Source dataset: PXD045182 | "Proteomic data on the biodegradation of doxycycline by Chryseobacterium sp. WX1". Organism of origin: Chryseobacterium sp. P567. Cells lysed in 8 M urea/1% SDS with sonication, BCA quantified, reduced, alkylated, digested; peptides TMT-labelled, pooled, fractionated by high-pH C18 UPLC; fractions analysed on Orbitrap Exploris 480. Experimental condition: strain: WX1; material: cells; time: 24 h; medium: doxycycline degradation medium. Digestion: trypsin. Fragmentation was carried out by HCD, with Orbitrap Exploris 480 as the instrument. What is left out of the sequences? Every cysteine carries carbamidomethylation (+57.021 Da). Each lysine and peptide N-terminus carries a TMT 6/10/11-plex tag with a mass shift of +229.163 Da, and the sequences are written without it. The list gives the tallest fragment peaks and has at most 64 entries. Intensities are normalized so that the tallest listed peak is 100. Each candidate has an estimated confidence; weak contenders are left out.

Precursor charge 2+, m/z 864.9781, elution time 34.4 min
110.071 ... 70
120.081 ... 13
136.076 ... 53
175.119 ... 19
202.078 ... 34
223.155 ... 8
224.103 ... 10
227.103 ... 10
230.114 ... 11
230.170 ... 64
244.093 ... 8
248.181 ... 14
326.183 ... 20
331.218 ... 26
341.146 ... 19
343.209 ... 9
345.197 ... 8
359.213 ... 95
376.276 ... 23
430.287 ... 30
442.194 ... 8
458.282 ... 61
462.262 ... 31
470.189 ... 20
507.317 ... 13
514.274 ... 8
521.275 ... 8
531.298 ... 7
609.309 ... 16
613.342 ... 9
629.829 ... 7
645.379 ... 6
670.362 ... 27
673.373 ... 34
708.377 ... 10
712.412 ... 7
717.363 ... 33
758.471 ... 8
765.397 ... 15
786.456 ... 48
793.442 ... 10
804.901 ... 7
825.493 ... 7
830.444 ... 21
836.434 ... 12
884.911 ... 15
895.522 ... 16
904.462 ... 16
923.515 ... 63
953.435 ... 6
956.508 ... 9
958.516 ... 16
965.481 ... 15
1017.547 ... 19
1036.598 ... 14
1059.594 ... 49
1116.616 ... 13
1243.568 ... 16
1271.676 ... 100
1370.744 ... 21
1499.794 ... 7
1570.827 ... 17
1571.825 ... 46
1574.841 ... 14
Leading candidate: EVPDYALVVGNPAR
Est. probability: 99%
Modified residues: only the fixed ones | Monoisotopic mass: 1727.9409 Da | Error: +0.4 ppm | Intensity explained: 45% | Cleavages seen: 9 of 13 | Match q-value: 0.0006 | Observed mass: 1727.942 Da | Order not shown by the fragments: P3-D4, Y5-A6, G10-N11, P12-A13
Fragment assignments:
110.071 ... 70 <?>
120.081 ... 13 <?>
136.076 ... 53 <Y immonium>
175.119 ... 19 <y1>
202.078 ... 34 <?>
223.155 ... 8 <?>
224.103 ... 10 <?>
227.103 ... 10 <?>
230.114 ... 11 <?>
230.170 ... 64 <intact tag>
244.093 ... 8 <?>
248.181 ... 14 <?>
326.183 ... 20 <y3-NH3>
331.218 ... 26 <a1>
341.146 ... 19 <?>
343.209 ... 9 <y3>
345.197 ... 8 <?>
359.213 ... 95 <b1>
376.276 ... 23 <?>
430.287 ... 30 <a2>
442.194 ... 8 <?>
458.282 ... 61 <b2>
462.262 ... 31 <?>
470.189 ... 20 <?>
507.317 ... 13 <?>
514.274 ... 8 <y5>
521.275 ... 8 <?>
531.298 ... 7 <?>
609.309 ... 16 <?>
613.342 ... 9 <y6>
629.829 ... 7 <?>
645.379 ... 6 <?>
670.362 ... 27 <b4>
673.373 ... 34 <?>
708.377 ... 10 <?>
712.412 ... 7 <y7>
717.363 ... 33 <?>
758.471 ... 8 <?>
765.397 ... 15 <?>
786.456 ... 48 <?>
793.442 ... 10 <?>
804.901 ... 7 <?>
825.493 ... 7 <y8>
830.444 ... 21 <?>
836.434 ... 12 <?>
884.911 ... 15 <?>
895.522 ... 16 <?>
904.462 ... 16 <b6>
923.515 ... 63 <?>
953.435 ... 6 <?>
956.508 ... 9 <?>
958.516 ... 16 <?>
965.481 ... 15 <?>
1017.547 ... 19 <b7>
1036.598 ... 14 <?>
1059.594 ... 49 <y10>
1116.616 ... 13 <b8>
1243.568 ... 16 <?>
1271.676 ... 100 <y12>
1370.744 ... 21 <y13>
1499.794 ... 7 <?>
1570.827 ... 17 <?>
1571.825 ... 46 <?>
1574.841 ... 14 <?>